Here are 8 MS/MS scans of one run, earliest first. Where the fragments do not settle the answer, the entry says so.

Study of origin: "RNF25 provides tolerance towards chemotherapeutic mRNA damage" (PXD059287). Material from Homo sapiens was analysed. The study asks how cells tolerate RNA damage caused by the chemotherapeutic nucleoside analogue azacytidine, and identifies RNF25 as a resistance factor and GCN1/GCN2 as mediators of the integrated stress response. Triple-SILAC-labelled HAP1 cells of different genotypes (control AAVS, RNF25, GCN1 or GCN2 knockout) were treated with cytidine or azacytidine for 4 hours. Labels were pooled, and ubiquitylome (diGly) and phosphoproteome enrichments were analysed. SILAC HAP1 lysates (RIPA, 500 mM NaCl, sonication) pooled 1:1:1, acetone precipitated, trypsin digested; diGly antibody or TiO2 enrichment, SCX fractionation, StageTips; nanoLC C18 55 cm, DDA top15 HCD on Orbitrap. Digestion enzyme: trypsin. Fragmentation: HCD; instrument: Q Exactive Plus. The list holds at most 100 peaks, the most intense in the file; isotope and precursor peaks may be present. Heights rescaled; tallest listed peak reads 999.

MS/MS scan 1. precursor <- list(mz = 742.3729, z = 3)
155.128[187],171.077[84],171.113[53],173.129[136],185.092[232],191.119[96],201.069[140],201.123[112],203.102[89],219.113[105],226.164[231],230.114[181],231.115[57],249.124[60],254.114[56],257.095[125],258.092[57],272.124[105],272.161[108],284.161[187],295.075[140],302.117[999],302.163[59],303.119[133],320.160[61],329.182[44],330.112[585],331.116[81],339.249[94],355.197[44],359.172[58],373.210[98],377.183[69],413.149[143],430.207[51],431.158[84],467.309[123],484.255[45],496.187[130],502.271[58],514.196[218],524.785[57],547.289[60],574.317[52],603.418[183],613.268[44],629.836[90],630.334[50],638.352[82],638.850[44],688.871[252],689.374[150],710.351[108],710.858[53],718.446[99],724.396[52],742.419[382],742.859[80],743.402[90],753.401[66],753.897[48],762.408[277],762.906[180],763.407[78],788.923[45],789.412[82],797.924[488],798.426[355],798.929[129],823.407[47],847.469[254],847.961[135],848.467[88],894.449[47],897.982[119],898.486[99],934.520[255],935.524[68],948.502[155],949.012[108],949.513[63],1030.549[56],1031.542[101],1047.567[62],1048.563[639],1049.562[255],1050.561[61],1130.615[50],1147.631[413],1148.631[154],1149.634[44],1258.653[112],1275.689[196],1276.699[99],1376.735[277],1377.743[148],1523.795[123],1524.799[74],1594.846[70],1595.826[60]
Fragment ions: 155.13: y1 | 226.16: y2 | 339.25: y3 | 467.31: y5 | 603.42: y6 | 718.45: y7 | 934.52: y9 | 1048.56: y10 | 524.79: y10^2+ | 1147.63: y11 | 574.32: y11^2+ | 1275.69: y12 | 638.35: y12^2+ | 1376.74: y13 | 688.87: y13^2+ | 1523.80: y14 | 762.41: y14^2+ | 1594.85: y15 | 797.92: y15^2+ | 897.98: y17^2+ | 948.50: y18^2+ | 330.11: b2 | 431.16: b3 | 1030.55: y10-H2O | 1031.54: y10-NH3 | 1130.62: y11-NH3 | 1258.65: y12-NH3 | 629.84: y12-NH3^2+ | 753.40: y14-H2O^2+ | 788.92: y15-H2O^2+ | 789.41: y15-NH3^2+ | 413.15: b3-H2O | 514.20: b4-H2O | 613.27: b5-H2O | 302.12: a2 | 171.11: internal VA | 173.13: internal TV-CO | 185.09: internal TT-H2O | 191.12: internal AF-CO | 201.12: internal TV | 203.10: internal TT | 219.11: internal AF | 230.11: internal TQ | 231.12: internal FT-H2O | 249.12: internal FT | 272.16: internal TVA | 320.16: internal AFT | 329.18: internal TQV | 359.17: internal FTQ-H2O | 373.21: internal TTVA | 377.18: internal FTQ | 303.12: a2 isotope | 331.12: b2 isotope | 630.33: y12-NH3^2+ isotope | 638.85: y12^2+ isotope | 689.37: y13^2+ isotope | 753.90: y14-H2O^2+ isotope | 762.91: y14^2+ isotope | 763.41: y14^2+ 2nd isotope | 798.43: y15^2+ isotope | 798.93: y15^2+ 2nd isotope | 898.49: y17^2+ isotope | 935.52: y9 isotope | 949.01: y18^2+ isotope | 949.51: y18^2+ 2nd isotope | 1049.56: y10 isotope | 1050.56: y10 2nd isotope | 1148.63: y11 isotope | 1149.63: y11 2nd isotope | 1276.70: y12 isotope | 1377.74: y13 isotope | 1524.80: y14 isotope
Proposed peptide: TC[+125.0477]TTVAFTQVNSEDK[+8.0142]GALAK[+8.0142]
ID confidence: highly likely, 90%
Not ruled out: -
Species: Homo sapiens; Precursor neutral mass: 2224.097 Da

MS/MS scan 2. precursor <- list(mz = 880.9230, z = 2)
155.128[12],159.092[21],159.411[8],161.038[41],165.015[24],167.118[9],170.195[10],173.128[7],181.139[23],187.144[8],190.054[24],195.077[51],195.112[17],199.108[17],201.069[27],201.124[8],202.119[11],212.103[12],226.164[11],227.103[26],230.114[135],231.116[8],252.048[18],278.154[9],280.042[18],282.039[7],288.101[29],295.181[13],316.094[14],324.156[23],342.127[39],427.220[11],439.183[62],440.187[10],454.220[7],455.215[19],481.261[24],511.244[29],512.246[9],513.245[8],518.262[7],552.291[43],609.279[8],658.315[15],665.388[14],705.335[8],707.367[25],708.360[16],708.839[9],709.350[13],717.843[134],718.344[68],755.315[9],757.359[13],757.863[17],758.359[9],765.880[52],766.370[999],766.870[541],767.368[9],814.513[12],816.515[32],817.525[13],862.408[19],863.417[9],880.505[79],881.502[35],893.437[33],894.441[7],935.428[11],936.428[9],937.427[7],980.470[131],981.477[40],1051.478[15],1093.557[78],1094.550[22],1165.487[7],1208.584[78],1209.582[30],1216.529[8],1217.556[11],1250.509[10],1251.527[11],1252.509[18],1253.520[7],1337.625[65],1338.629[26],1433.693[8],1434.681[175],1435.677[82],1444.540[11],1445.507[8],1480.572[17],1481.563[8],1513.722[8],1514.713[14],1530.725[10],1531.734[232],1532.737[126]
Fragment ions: 181.14: y1 | 295.18: y2 | 481.26: y3 | 665.39: y5 | 893.44: y6 | 980.47: y7 | 1093.56: y8 | 1208.58: y9 | 1337.63: y10 | 1434.68: y11 | 717.84: y11^2+ | 1531.73: y12 | 766.37: y12^2+ | 230.11: b2 | 278.15: y2-NH3 | 708.84: y11-H2O^2+ | 1513.72: y12-H2O | 1514.71: y12-NH3 | 757.36: y12-H2O^2+ | 757.86: y12-NH3^2+ | 212.10: b2-H2O | 202.12: a2 | 167.12: internal PP-CO | 173.13: internal IS-CO | 195.11: internal PP | 199.11: internal PE-CO | 201.12: internal IS | 227.10: internal PE | 288.10: internal SC[+125.0477]-CO | 316.09: internal SC[+125.0477] | 324.16: internal PPE | 342.13: internal PED | 439.18: internal PPED | 455.22: internal PEDI | 159.09: immonium W | 231.12: b2 isotope | 440.19: internal PPED isotope | 718.34: y11^2+ isotope | 758.36: y12-NH3^2+ isotope | 766.87: y12^2+ isotope | 767.37: y12^2+ 2nd isotope | 894.44: y6 isotope | 981.48: y7 isotope | 1209.58: y9 isotope | 1338.63: y10 isotope | 1435.68: y11 isotope | 1532.74: y12 isotope
Proposed peptide: TQPPEDISC[+125.0477]IAWNR[+6.0201]
ID confidence: highly likely, 90%
Not ruled out: -
Species: Homo sapiens; Precursor neutral mass: 1759.831 Da

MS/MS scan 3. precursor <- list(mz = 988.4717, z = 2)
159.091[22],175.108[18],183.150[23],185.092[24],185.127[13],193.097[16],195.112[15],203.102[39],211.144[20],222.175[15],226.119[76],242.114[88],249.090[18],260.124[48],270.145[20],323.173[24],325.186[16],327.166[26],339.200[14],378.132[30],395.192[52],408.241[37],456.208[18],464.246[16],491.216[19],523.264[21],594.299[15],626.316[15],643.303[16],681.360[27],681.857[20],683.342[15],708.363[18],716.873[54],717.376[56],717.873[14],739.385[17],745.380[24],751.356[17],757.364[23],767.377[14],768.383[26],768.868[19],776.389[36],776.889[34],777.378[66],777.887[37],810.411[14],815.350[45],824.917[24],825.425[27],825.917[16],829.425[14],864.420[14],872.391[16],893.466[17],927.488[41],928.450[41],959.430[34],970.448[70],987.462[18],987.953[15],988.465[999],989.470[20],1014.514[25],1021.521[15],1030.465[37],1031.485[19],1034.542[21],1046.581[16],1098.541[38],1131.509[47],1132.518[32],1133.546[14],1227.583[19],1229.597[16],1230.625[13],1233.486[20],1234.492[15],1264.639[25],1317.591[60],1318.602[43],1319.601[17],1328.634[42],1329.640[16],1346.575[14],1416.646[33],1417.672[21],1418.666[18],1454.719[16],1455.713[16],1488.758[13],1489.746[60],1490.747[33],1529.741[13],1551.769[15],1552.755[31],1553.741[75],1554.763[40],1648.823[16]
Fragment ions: 643.30: y4 | 815.35: y6 | 1098.54: y9 | 1227.58: y10 | 1328.63: y11 | 1553.74: y13 | 777.38: y13^2+ | 203.10: b2 | 260.12: b3 | 751.36: y6-CH4SO | 1034.54: y9-CH4SO | 1264.64: y11-CH4SO | 1489.75: y13-CH4SO | 745.38: y13-CH4SO^2+ | 768.87: y13-NH3^2+ | 185.09: b2-H2O | 242.11: b3-H2O | 175.11: a2 | 988.47: precursor^2+ | 327.17: internal PQT | 456.21: internal PQTE | 626.32: internal PQTEGL | 1329.64: y11 isotope | 1490.75: y13-CH4SO isotope
Proposed peptide: TTGYPQTEGLLGDC[+125.0477]M[+15.9949]LK[+8.0142]
ID confidence: highly likely, 90%
Not ruled out: -
Species: Homo sapiens; Precursor neutral mass: 1974.929 Da

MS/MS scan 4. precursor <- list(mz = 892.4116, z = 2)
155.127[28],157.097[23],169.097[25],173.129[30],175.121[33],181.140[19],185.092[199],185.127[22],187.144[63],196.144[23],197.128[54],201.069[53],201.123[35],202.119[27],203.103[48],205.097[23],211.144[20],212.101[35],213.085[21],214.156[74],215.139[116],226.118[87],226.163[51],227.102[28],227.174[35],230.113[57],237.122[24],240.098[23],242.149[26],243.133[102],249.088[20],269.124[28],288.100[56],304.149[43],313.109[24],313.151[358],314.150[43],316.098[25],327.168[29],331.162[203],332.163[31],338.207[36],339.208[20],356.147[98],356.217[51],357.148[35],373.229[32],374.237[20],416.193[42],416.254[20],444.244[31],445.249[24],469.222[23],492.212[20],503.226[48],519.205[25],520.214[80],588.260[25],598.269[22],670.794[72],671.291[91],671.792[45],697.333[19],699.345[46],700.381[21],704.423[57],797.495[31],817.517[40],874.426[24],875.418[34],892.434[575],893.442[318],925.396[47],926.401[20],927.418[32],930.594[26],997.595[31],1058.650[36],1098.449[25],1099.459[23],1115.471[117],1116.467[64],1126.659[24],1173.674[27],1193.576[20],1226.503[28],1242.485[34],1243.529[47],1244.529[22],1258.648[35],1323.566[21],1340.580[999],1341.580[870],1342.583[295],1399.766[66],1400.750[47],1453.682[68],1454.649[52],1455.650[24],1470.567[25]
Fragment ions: 175.12: y1 | 469.22: y3 | 598.27: y4 | 697.33: y5 | 925.40: y6 | 1115.47: y7 | 1243.53: y8 | 1340.58: y9 | 670.79: y9^2+ | 1453.68: y10 | 203.10: b2 | 331.16: b3 | 444.24: b4 | 1098.45: y7-NH3 | 1226.50: y8-NH3 | 1323.57: y9-NH3 | 185.09: b2-H2O | 313.15: b3-H2O | 416.25: a4 | 202.12: internal TQ-CO | 211.14: internal IP | 214.16: internal QI-CO | 226.12: internal PQ | 230.11: internal TQ | 242.15: internal QI | 416.19: internal PQW[+3.9949] | 332.16: b3 isotope | 671.29: y9^2+ isotope | 671.79: y9^2+ 2nd isotope | 926.40: y6 isotope | 1099.46: y7-NH3 isotope | 1116.47: y7 isotope | 1244.53: y8 isotope | 1341.58: y9 isotope | 1342.58: y9 2nd isotope
Proposed peptide: TTQIPQW[+3.9949]C[+125.0477]VEYMR
ID confidence: about even, 40%
Not ruled out: -
Precursor neutral mass: 1782.809 Da

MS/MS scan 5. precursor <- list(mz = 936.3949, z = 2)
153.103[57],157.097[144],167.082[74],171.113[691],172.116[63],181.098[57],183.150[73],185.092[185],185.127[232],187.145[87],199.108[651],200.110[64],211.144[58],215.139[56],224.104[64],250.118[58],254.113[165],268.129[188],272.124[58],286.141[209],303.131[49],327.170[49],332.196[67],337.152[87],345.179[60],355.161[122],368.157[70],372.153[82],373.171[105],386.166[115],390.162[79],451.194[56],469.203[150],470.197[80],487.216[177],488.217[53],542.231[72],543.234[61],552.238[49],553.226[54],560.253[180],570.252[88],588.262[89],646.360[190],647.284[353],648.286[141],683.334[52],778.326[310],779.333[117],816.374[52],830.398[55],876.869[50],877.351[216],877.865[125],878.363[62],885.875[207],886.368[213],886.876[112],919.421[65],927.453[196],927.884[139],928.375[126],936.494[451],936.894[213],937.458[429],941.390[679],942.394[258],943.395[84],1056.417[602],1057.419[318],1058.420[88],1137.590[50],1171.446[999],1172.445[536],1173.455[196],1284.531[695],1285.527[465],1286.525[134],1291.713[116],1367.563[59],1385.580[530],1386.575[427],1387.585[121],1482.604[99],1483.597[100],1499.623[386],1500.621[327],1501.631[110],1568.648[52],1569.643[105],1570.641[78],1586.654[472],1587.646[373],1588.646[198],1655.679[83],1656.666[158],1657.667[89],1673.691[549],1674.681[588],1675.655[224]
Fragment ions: 185.13: y1 | 332.20: y2 | 560.25: y3 | 647.28: y4 | 778.33: y5 | 941.39: y6 | 1056.42: y7 | 1171.45: y8 | 1284.53: y9 | 1385.58: y10 | 1499.62: y11 | 1586.65: y12 | 1673.69: y13 | 885.88: y14^2+ | 199.11: b2 | 286.14: b3 | 373.17: b4 | 487.22: b5 | 588.26: b6 | 816.37: b8 | 1367.56: y10-H2O | 1482.60: y11-NH3 | 1568.65: y12-H2O | 1655.68: y13-H2O | 1656.67: y13-NH3 | 876.87: y14-H2O^2+ | 877.35: y14-NH3^2+ | 181.10: b2-H2O | 268.13: b3-H2O | 355.16: b4-H2O | 469.20: b5-H2O | 570.25: b6-H2O | 683.33: b7-H2O | 171.11: a2 | 345.18: a4 | 927.88: precursor-NH3^2+ | 157.10: internal PS-CO | 167.08: internal PS-H2O | 185.09: internal PS | 187.15: internal TL-CO | 215.14: internal TL | 254.11: internal PSS-H2O | 272.12: internal PSS | 303.13: internal SNT | 386.17: internal PSSN | 390.16: internal SSNT | 172.12: a2 isotope | 200.11: b2 isotope | 488.22: b5 isotope | 648.29: y4 isotope | 779.33: y5 isotope | 942.39: y6 isotope | 943.40: y6 2nd isotope | 1057.42: y7 isotope | 1058.42: y7 2nd isotope | 1172.45: y8 isotope | 1173.46: y8 2nd isotope | 1285.53: y9 isotope | 1286.53: y9 2nd isotope | 1386.58: y10 isotope | 1387.59: y10 2nd isotope | 1483.60: y11-NH3 isotope | 1500.62: y11 isotope | 1501.63: y11 2nd isotope | 1587.65: y12 isotope | 1588.65: y12 2nd isotope | 1657.67: y13-NH3 isotope | 1674.68: y13 isotope
Proposed peptide: TPSSNTLDDYMSC[+125.0477]FR[+10.0083]
ID confidence: highly likely, 90%
Not ruled out: -
Species: Homo sapiens; Precursor neutral mass: 1870.775 Da

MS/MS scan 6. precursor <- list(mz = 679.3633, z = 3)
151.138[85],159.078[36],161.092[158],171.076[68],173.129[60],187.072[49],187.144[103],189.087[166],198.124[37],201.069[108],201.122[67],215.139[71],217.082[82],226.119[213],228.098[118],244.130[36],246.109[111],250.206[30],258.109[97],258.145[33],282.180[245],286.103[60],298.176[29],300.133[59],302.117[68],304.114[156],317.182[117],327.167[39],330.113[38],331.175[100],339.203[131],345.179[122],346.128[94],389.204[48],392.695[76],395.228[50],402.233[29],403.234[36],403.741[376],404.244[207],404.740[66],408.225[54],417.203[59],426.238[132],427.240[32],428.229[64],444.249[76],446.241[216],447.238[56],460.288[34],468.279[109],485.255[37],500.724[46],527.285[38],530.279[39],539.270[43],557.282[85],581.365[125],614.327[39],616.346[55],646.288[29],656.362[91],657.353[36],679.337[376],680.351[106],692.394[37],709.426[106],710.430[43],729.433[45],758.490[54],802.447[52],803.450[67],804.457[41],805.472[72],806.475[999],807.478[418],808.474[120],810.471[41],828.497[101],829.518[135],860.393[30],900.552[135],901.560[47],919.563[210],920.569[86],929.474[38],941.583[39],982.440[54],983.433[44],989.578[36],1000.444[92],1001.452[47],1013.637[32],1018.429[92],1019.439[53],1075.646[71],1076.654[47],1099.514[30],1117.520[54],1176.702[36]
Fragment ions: 151.14: y1 | 250.21: y2 | 468.28: y4 | 581.37: y5 | 709.43: y6 | 806.48: y7 | 403.74: y7^2+ | 919.56: y8 | 460.29: y8^2+ | 1075.65: y10 | 1176.70: y11 | 189.09: b2 | 246.11: b3 | 345.18: b4 | 444.25: b5 | 860.39: b8 | 1117.52: b11 | 282.18: y5-H2O^2+ | 692.39: y6-NH3 | 395.23: y7-NH3^2+ | 171.08: b2-H2O | 228.10: b3-H2O | 327.17: b4-H2O | 426.24: b5-H2O | 527.29: b6-H2O | 614.33: b7-H2O | 1000.44: b10-H2O | 1099.51: b11-H2O | 161.09: a2 | 317.18: a4 | 159.08: internal TG | 173.13: internal VT-CO | 198.12: internal PQ-CO | 201.12: internal VT | 226.12: internal PQ | 244.13: internal SGV | 258.15: internal TGV | 302.12: internal C[+125.0477]T-CO | 330.11: internal C[+125.0477]T | 339.20: internal LPQ | 404.24: y7^2+ isotope | 427.24: b5-H2O isotope | 710.43: y6 isotope | 807.48: y7 isotope | 920.57: y8 isotope | 1001.45: b10-H2O isotope | 1076.65: y10 isotope
Proposed peptide: TSGVVTSC[+125.0477]TGVLPQLSMVK[+4.0251]
ID confidence: highly likely, 90%
Not ruled out: -
Species: Homo sapiens; Precursor neutral mass: 2035.068 Da

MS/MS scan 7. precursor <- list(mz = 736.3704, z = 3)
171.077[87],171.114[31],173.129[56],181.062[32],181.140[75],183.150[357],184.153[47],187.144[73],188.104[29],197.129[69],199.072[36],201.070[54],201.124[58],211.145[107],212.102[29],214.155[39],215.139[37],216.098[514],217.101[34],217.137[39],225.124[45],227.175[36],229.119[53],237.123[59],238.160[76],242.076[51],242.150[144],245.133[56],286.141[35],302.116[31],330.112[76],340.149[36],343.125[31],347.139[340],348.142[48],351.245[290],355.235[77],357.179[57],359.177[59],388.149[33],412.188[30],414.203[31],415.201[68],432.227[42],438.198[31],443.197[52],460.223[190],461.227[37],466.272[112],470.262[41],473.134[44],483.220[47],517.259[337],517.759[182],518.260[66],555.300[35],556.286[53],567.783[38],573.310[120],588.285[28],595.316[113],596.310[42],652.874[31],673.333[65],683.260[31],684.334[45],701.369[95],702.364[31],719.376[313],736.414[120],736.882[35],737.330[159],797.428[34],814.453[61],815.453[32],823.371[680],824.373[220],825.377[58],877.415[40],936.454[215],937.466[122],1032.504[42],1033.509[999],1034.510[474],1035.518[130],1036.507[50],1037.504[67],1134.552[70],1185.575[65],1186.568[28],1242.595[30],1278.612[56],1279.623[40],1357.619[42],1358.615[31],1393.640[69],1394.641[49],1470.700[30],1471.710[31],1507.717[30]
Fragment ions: 181.14: y1 | 238.16: y2 | 351.25: y3 | 466.27: y4 | 595.32: y5 | 823.37: y6 | 412.19: y6^2+ | 936.45: y7 | 1033.51: y8 | 517.26: y8^2+ | 1134.55: y9 | 567.78: y9^2+ | 1278.61: y11 | 1393.64: y12 | 216.10: b2 | 347.14: b3 | 460.22: b4 | 573.31: b5 | 701.37: b6 | 814.45: b7 | 225.12: y4-NH3^2+ | 199.07: b2-NH3 | 330.11: b3-NH3 | 443.20: b4-NH3 | 555.30: b5-H2O | 556.29: b5-NH3 | 684.33: b6-NH3 | 797.43: b7-NH3 | 188.10: a2 | 432.23: a4 | 171.11: internal IG | 183.15: internal PI-CO | 201.12: internal LD-CO | 211.15: internal PI | 214.16: internal LQ-CO | 217.14: internal ML-CO | 227.18: internal LL | 229.12: internal LD | 242.15: internal LQ | 245.13: internal ML | 286.14: internal LDG | 355.24: internal LLQ | 357.18: internal QLD | 359.18: internal NML | 470.26: internal LQLD | 473.13: internal C[+125.0477]ED | 184.15: internal PI-CO isotope | 217.10: b2 isotope | 348.14: b3 isotope | 461.23: b4 isotope | 517.76: y8^2+ isotope | 518.26: y8^2+ 2nd isotope | 815.45: b7 isotope | 824.37: y6 isotope | 825.38: y6 2nd isotope | 1034.51: y8 isotope | 1035.52: y8 2nd isotope | 1279.62: y11 isotope | 1394.64: y12 isotope
Proposed peptide: TNMLLQLDGSTPIC[+125.0477]EDIGR[+6.0201]
ID confidence: highly likely, 90%
Not ruled out: -
Species: Homo sapiens; Precursor neutral mass: 2206.089 Da

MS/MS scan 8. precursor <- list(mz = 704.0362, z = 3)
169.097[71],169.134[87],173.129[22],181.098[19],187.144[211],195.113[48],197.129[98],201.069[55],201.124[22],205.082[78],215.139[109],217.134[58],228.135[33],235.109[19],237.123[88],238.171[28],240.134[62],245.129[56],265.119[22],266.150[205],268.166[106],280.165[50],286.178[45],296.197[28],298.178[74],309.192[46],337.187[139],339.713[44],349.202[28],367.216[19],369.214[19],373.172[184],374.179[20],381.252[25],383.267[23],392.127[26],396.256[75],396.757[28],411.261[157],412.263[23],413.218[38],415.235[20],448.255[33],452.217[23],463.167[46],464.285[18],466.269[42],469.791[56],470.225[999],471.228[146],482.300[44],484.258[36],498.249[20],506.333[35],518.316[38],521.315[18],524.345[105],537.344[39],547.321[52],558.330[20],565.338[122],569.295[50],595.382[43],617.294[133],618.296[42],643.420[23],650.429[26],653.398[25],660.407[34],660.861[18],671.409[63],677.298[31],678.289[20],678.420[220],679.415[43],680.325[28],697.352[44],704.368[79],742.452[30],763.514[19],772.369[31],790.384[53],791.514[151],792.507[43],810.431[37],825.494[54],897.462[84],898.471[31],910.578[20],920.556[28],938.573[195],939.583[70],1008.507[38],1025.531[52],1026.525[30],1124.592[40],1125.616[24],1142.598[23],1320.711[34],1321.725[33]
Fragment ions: 238.17: y2 | 367.22: y3 | 498.25: y4 | 569.30: y5 | 697.35: y6 | 810.43: y7 | 897.46: y8 | 1025.53: y9 | 1124.59: y10 | 1320.71: y12 | 660.86: y12^2+ | 215.14: b2 | 286.18: b3 | 677.30: b5 | 790.38: b6 | 349.20: y3-H2O | 680.33: y6-NH3 | 1008.51: y9-NH3 | 197.13: b2-H2O | 268.17: b3-H2O | 772.37: b6-H2O | 187.14: a2 | 898.47: y8 isotope | 1321.73: y12 isotope
Proposed peptide: TLAYC[+125.0477]IPVVQSLQAMESK[+4.0251]
ID confidence: highly likely, 90%
Not ruled out: -
Species: Homo sapiens; Precursor neutral mass: 2109.087 Da